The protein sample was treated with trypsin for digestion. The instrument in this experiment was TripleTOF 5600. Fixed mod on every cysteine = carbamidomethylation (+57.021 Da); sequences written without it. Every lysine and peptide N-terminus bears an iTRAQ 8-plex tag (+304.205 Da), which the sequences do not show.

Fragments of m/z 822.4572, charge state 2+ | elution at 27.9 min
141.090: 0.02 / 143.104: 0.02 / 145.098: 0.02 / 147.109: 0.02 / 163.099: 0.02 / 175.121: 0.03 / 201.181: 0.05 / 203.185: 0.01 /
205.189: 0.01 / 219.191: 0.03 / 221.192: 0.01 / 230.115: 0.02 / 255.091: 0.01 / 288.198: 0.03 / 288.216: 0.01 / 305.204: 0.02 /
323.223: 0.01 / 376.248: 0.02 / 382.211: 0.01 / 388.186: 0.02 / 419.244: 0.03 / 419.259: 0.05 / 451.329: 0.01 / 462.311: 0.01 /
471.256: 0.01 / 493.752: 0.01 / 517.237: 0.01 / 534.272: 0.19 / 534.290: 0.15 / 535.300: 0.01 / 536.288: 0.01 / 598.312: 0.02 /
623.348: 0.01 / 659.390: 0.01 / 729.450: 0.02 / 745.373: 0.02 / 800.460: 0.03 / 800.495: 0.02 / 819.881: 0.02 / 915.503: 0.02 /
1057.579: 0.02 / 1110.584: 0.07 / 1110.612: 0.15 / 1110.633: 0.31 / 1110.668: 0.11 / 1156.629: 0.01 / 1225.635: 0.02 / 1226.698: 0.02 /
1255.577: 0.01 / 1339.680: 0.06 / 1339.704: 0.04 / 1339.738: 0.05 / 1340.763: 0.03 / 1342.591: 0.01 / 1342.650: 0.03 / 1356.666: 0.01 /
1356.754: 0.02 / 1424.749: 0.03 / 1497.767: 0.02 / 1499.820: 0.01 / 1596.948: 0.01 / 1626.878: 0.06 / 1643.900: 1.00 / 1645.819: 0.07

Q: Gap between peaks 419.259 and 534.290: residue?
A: Gap 115.031: aspartate (D), residue mass 115.027.

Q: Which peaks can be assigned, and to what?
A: y1 = 175.121; y2 = 288.198; y8 = 800.460; y11 = 1110.633; y12 = 1225.635; b1 = 419.259; b2 = 534.290; b4 = 745.373; b8 = 1057.579; b9 = 1156.629; y4-NH3 = 471.256; b11-NH3 = 1339.680; p = 1643.900; int. PNVA = 382.211

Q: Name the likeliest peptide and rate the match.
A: NDPNVAAAVAELR, probability 99%

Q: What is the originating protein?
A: Uncharacterized protein (Ahy_B08g093555, A0A444Y6I6), residues 91 to 103; number of other genes with the same peptide: 1.

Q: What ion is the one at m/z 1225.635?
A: That's y12 at m/z 1225.635, in other words the last 12 residues (DPNVAAAVAELR), charge 1+.

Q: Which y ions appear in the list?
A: y1, y2, y8, y11 and y12.